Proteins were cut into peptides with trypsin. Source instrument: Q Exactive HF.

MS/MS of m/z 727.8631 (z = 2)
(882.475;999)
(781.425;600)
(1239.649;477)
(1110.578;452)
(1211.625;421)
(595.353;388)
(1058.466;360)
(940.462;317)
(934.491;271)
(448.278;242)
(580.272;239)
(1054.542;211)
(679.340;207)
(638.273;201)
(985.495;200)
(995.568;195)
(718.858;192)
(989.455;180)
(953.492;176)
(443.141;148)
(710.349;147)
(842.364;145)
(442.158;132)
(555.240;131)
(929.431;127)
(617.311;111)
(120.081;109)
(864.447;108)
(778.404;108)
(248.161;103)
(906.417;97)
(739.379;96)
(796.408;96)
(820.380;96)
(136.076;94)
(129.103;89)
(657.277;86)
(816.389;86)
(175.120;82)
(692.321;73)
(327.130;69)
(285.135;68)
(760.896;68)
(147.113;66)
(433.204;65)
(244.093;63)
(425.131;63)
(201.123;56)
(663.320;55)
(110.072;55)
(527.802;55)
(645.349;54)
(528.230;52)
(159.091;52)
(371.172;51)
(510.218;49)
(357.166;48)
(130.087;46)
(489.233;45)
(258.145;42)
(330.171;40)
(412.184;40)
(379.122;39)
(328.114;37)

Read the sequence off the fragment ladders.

At charge 2+, a precursor m/z of 727.8631 gives a neutral mass of 1453.712 Da.

Series: y; read from: C-terminus; start: water plus a proton (19.018):
y1 147.113: +128.095 = K
y2 248.161: +101.048 = T
y4 448.278: +200.117 = a gap consistent with L/I + S, or T + V
y5 595.353: +147.075 = F
y6 781.425: +186.072 = W
y7 882.475: +101.050 = T
y8 995.568: +113.093 = L/I
y9 1110.578: +115.010 = D
y10 1211.625: +101.047 = T
Final y -> MH+: 243.09 = a gap consistent with D + Q, or E + N, or G + W

These singly charged ions give only part of the sequence: [gap 243.09]TDLTWF[gap 200.117]TK. L is written for L/I.

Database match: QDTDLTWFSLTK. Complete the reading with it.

243.09 Da is QD, whose residues add up to 243.086.
200.117 Da is SL, whose residues add up to 200.116.
The peptide's calculated mass is 1453.709 Da.

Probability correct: 0.99
Matched peaks: y(1) at 147.113, y(2) at 248.161, y(4) at 448.278, y(5) at 595.353, y(6) at 781.425, y(7) at 882.475, y(8) at 995.568, y(9) at 1110.578, y(10) at 1211.625, b(2) at 244.093, y(1)-H2O at 129.103, y(1)-NH3 at 130.087, b(3)-H2O at 327.130, b(3)-NH3 at 328.114, b(4)-H2O at 442.158, b(4)-NH3 at 443.141, b(5)-H2O at 555.240, b(6)-NH3 at 657.277, b(7)-H2O at 842.364, parent-H2O++ at 718.858, internal SL at 201.123, Imm-F at 120.081, Imm-W at 159.091